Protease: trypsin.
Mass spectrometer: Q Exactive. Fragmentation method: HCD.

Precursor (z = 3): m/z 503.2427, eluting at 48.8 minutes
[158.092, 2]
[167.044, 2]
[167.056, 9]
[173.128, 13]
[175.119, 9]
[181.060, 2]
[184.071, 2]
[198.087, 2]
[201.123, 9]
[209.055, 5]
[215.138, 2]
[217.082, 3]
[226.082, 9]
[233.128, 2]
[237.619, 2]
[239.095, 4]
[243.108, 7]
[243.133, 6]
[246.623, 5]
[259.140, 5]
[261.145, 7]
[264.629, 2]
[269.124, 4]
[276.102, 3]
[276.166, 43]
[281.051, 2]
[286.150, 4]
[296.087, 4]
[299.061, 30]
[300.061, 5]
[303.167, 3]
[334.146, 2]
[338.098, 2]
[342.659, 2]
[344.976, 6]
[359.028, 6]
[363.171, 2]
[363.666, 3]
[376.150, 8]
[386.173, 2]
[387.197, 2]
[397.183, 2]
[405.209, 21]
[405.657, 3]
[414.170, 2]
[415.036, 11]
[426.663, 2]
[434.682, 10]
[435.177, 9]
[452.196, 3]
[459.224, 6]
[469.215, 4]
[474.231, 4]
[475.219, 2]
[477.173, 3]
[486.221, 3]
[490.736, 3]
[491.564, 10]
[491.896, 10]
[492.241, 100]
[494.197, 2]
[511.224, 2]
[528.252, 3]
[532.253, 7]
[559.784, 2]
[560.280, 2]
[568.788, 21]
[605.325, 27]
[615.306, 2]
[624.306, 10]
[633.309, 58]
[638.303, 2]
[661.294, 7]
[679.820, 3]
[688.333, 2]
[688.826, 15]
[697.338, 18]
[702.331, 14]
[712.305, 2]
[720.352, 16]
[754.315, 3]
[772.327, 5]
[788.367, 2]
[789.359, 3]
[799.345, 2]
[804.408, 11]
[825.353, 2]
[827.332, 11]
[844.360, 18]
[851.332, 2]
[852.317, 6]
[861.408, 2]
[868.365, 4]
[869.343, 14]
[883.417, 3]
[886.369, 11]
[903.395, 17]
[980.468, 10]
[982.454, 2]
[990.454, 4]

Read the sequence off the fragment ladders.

Precursor m/z 503.2427 at 3+ works out to 1506.706 Da neutral mass.

From the C-terminus, the y series, with water plus one proton (19.018) as its origin:
y1 175.119: +156.101 = R
y2 276.166: +101.047 = T
y3 405.209: +129.043 = E
y4 492.241: +87.032 = S
y5 605.325: +113.084 = L/I
y6 720.352: +115.027 = D
y7 883.417: +163.065 = Y
y8 980.468: +97.051 = P
The last y ion falls 527.25 short of MH+, which corresponds to a gap, not read here

b ions in order from the N-terminus, measured from a proton (1.007):
b2 243.108: +242.101 = a mass that would fit N + Q
b4 528.252: +285.144 = a mass that would fit E + R, or V + W
b6 788.367: +260.115 = a mass that would fit L/I + M(+15.99), or P + Y
b7 903.395: +115.028 = D

Reading, N- to C-terminus: [242.101 Da][285.144 Da]PYDLSETR (unresolved stretches are given as masses). Read L as L or I.

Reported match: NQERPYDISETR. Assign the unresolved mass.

- NQ: calculated 242.102, observed 242.101
- ER: calculated 285.144, observed 285.144
Total: 1506.706 Da calculated, 1506.706 Da from the precursor.

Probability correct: 99%
Ion assignments: 158.092 -> y1-NH3; 173.128 -> internal IS-CO; 175.119 -> y1; 201.123 -> internal IS; 217.082 -> internal SE; 226.082 -> b2-NH3; 237.619 -> y4-H2O^2+; 243.108 -> b2; 246.623 -> y4^2+; 259.140 -> y2-NH3; 264.629 -> b4^2+; 276.166 -> y2; 286.150 -> internal ER; 303.167 -> y5^2+; 376.150 -> internal PYD; 386.173 -> b6-NH3^2+; 387.197 -> y3-H2O; 405.209 -> y3; 452.196 -> b7^2+; 474.231 -> y4-H2O; 475.219 -> y4-NH3; 490.736 -> y8^2+; 492.241 -> y4; 511.224 -> b4-NH3; 528.252 -> b4; 532.253 -> internal RPYD; 559.784 -> y9-H2O^2+; 560.280 -> y9-NH3^2+; 568.788 -> y9^2+; 605.325 -> y5; 624.306 -> y10-H2O^2+; 633.309 -> y10^2+; 688.333 -> y11-H2O^2+; 688.826 -> y11-NH3^2+; 697.338 -> y11^2+; 720.352 -> y6; 788.367 -> b6; 883.417 -> y7; 886.369 -> b7-NH3; 903.395 -> b7; 980.468 -> y8